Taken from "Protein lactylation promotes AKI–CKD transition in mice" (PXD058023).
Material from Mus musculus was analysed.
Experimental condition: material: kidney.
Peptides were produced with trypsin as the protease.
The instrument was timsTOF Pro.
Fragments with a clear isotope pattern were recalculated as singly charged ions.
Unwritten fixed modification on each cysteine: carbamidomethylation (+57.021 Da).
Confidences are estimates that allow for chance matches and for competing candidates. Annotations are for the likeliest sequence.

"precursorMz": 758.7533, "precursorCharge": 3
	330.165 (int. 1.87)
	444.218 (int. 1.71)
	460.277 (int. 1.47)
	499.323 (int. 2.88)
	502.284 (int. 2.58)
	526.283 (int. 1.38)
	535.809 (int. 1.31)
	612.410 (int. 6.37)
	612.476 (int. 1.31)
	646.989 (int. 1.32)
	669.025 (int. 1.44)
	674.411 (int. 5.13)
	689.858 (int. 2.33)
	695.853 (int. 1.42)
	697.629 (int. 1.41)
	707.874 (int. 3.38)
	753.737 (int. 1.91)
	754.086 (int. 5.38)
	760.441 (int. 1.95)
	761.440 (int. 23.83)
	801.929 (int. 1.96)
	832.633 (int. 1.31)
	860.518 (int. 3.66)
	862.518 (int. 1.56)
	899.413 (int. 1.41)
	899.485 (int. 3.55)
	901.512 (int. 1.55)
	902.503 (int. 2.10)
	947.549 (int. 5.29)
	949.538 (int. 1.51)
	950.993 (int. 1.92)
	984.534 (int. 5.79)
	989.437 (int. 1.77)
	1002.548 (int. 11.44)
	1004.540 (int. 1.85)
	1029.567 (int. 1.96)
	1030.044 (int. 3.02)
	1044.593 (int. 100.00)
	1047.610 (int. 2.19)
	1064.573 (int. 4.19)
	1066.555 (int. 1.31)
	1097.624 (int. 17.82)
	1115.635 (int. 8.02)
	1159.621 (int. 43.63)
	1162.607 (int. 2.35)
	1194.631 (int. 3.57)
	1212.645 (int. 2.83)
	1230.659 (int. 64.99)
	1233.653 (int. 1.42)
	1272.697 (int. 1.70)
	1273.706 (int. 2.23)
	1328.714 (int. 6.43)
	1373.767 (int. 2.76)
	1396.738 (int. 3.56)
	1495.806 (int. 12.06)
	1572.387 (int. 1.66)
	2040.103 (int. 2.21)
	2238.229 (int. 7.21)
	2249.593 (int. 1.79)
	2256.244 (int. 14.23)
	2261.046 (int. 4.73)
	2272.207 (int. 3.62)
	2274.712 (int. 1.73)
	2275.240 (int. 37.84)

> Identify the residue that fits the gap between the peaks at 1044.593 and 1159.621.
Between the peaks lies a gap of 115.028, matching aspartate (D), for which the residue mass is 115.027.

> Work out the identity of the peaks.
460.277 [y4], 674.411 [y5 +K(hib)], 761.440 [y6 +S], 860.518 [y7 +V], 947.549 [y8 +S], 1044.593 [y9 +P], 1159.621 [y10 +D], 1272.697 [y11 +I], 1373.767 [y12 +T], 499.323 [b5], 612.410 [b6 +I], 901.512 [b9 +DSS], 1002.548 [b10 +T], 1115.635 [b11 +I], 1230.659 [b12 +D], 707.874 [b14++ +PS], 1064.573 [b20++], 984.534 [b10-H2O], 1097.624 [b11-H2O], 1212.645 [b12-H2O], 1396.738 [b14-H2O], 1495.806 [b15-H2O], 899.485 [b17-NH3++], 2040.103 [b19-NH3], 330.165 [int(TID)], 1273.706 [y11 isotope]

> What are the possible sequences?
KGSLLIDSSTIDPSVSK(hib)ELAK
Confidence: very likely, 90%

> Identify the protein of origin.
3-hydroxyisobutyrate dehydrogenase, mitochondrial (Hibadh, Q99L13), residues 124 to 144.